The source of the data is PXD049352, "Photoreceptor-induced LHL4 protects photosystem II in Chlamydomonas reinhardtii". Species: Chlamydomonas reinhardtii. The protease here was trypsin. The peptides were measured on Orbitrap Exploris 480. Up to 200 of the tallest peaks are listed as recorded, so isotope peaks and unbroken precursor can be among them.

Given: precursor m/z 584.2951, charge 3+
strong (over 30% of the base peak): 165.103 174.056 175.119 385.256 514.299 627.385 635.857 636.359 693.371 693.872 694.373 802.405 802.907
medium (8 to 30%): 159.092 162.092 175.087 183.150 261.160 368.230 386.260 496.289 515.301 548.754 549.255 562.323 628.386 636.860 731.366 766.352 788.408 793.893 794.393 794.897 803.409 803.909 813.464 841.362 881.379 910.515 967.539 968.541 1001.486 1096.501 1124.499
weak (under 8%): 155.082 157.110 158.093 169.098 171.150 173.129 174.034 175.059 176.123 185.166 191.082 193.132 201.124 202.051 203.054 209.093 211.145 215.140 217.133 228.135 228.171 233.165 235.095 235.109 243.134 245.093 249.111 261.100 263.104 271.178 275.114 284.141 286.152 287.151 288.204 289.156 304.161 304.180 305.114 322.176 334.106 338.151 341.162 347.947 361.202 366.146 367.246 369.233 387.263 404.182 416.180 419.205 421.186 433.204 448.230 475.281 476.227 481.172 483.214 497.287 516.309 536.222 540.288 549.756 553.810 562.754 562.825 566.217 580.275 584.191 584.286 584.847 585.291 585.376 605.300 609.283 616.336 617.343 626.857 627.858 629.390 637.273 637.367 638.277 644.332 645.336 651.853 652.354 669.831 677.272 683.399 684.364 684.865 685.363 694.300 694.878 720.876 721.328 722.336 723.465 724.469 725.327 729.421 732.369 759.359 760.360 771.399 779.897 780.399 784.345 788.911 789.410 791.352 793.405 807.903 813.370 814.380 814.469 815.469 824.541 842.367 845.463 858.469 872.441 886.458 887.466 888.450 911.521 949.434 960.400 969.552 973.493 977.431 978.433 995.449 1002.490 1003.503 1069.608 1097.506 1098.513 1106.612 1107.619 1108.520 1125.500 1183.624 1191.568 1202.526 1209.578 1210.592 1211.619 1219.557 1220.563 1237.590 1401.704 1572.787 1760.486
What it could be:
#1 FW[Dioxidation]DFRGPWLEPLR (90%)
Mods: dioxidation on W2 | Theoretical neutral mass: 1749.8627 Da | Precursor mass error: +0.4 ppm | From protein: Photosystem II CP43 reaction center protein (psbC, P10898) | Location: 346-358 | Neutral mass: 1749.863 Da | Order taken from the database: none
Assigned peaks:
mz,ion
155.082,internal GP
157.110,y1-H2O
158.093,y1-NH3
159.092,Imm-W
175.119,y1
176.123,y1 13C
183.150,internal PL-CO
193.132,y3++
211.145,internal PL
215.140,internal LE-CO
235.109,internal DF-CO
243.134,internal LE
263.104,internal DF
271.178,y2-NH3
284.141,internal PW
288.204,y2
304.180,internal FR
334.106,internal W[Dioxidation]D
338.151,a2
341.162,internal GPW
361.202,internal FRG
366.146,b2
367.246,y3-H2O
368.230,y3-NH3
369.233,y3-NH3 13C
385.256,y3
386.260,y3 13C
387.263,y3 13C2
419.205,internal DFR
421.186,b6++
476.227,internal DFRG
481.172,b3
496.289,y4-H2O
514.299,y4
515.301,y4 13C
516.309,y4 13C2
553.810,y9-NH3++
562.323,y9++
562.754,b8++
562.825,y9++ 13C
626.857,y10-H2O++
627.385,y5
628.386,y5 13C
629.390,y5 13C2
635.857,y10++
636.359,y10++ 13C
636.860,y10++ 13C2
637.273,internal W[Dioxidation]DFR
637.367,y10++ 13C3
638.277,internal W[Dioxidation]DFR 13C
684.364,y11-H2O++
684.865,y11-NH3++
685.363,y11-NH3++ 13C
693.371,y11++
693.872,y11++ 13C
694.373,y11++ 13C2
694.878,y11++ 13C3
784.345,b5
793.405,y12-H2O++
793.893,y12-NH3++
794.393,y12-NH3++ 13C
794.897,y12-NH3++ 13C2
802.405,y12++
802.907,y12++ 13C
803.409,y12++ 13C2
803.909,y12++ 13C3
813.370,a6
813.464,y6
814.380,a6 13C
814.469,y6 13C
815.469,y6 13C2
841.362,b6
842.367,b6 13C
910.515,y7
911.521,y7 13C
967.539,y8
968.541,y8 13C
969.552,y8 13C2
1096.501,a8
1097.506,a8 13C
1098.513,a8 13C2
1106.612,y9-NH3
1107.619,y9-NH3 13C
1124.499,b8
1125.500,b8 13C
1237.590,b9